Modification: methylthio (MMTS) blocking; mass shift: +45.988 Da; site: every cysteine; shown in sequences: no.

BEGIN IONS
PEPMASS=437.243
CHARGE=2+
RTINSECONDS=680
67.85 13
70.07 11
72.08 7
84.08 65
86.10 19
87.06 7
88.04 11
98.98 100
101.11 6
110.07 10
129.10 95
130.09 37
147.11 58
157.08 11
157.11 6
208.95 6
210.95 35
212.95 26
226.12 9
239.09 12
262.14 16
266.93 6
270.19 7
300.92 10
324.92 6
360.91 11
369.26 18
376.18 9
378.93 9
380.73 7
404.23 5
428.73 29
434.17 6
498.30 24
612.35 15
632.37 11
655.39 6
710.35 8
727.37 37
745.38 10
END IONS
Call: RIVENDK, 0.99
Mods: none | Calculated mass: 872.4716 Da | Cleavages seen: 5 of 6 | Protein: Structural maintenance of chromosomes protein 2 (SMC2, O95347) | Location: 1006-1012
Ions assigned: imm(V) 72.08; imm(K-NH3) 84.08; imm(L/I) 86.10; imm(N) 87.06; imm(D) 88.04; imm(K) 101.11; y1-H2O 129.10; y1-NH3 130.09; y1 147.11; y2 262.14; b2 270.19; b3 369.26; y3 376.18; precursor-NH3^2+ 428.73; b4 498.30; b5 612.35; b6-NH3 710.35; b6 727.37

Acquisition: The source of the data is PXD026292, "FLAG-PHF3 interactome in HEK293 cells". The sample is from Homo sapiens. Experimental condition: strain: HEK293T; material: cells (anti-FLAG immunoprecipitate); time: 48 h after transfection. Enzyme: trypsin. MS2 spectra: HCD, acquired on Q Exactive.